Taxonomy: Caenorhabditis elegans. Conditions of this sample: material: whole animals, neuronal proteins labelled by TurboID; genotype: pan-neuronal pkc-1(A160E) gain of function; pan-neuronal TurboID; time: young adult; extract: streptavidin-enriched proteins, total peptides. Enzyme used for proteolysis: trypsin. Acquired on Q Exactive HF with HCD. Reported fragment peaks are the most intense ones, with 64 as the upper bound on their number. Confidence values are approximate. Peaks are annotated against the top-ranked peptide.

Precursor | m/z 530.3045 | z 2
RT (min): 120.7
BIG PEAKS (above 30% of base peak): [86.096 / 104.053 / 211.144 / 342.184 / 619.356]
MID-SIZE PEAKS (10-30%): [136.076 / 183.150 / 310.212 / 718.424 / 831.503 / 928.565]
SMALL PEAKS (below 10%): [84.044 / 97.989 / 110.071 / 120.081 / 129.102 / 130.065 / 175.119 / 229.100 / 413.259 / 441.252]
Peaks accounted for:
- y1 +R, 175.12
- y5, 619.36
- y6 +V, 718.42
- y7 +L, 831.50
- y8 +P, 928.57
- b2 +MP, 229.10
- b3 +L, 342.18
- b4 +V, 441.25
- a4, 413.26
- int. PL-CO, 183.15
- int. PL, 211.14
- int. PLV, 310.21
- L/I immonium, 86.10
- M immonium, 104.05
- F immonium, 120.08
Peptide matches: {"MPLVPSFLR": 0.99}
Formula: C50H82N12O11S; Theoretical neutral mass: 1058.5947 Da; Backbone bonds with an ion: 5 of 8; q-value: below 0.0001; From protein: Intramembrane protease 2 (imp-2, P49049); Protein positions: 200-208; Organism: Caenorhabditis elegans; Precursor neutral mass: 1058.594 Da; Order not fixed by the main ion series: P5-L8